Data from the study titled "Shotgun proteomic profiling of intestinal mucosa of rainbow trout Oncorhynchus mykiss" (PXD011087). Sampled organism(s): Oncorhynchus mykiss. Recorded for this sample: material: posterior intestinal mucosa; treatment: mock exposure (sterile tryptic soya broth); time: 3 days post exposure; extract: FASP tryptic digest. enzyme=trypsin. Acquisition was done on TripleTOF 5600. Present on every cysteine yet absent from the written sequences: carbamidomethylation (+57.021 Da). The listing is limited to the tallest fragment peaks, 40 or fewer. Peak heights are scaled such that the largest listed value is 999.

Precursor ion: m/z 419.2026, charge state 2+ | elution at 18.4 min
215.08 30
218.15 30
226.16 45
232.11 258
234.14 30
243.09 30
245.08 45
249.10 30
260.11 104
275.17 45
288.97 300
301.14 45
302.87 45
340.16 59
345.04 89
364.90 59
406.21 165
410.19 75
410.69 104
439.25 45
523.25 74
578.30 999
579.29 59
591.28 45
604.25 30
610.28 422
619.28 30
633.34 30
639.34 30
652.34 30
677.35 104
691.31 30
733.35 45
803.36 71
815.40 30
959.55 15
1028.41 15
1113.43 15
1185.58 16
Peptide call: CVTAMGAK (prob. 0.98)
Chemical formula: C33H60N10O11S2
Mass error: +2.6 ppm
Explained intensity: 51%
Neutral mass: 836.391 Da
Ions assigned:
215.08 30 ?
218.15 30 y2
226.16 45 ?
232.11 258 a2
234.14 30 ?
243.09 30 ?
245.08 45 ?
249.10 30 ?
260.11 104 b2
275.17 45 y3
288.97 300 ?
301.14 45 ?
302.87 45 ?
340.16 59 ?
345.04 89 ?
364.90 59 ?
406.21 165 y4
410.19 75 prec-H2O²⁺
410.69 104 prec-NH3²⁺
439.25 45 ?
523.25 74 ?
578.30 999 y6
579.29 59 ?
591.28 45 ?
604.25 30 ?
610.28 422 ?
619.28 30 ?
633.34 30 ?
639.34 30 ?
652.34 30 ?
677.35 104 y7
691.31 30 ?
733.35 45 ?
803.36 71 ?
815.40 30 ?
959.55 15 ?
1028.41 15 ?
1113.43 15 ?
1185.58 16 ?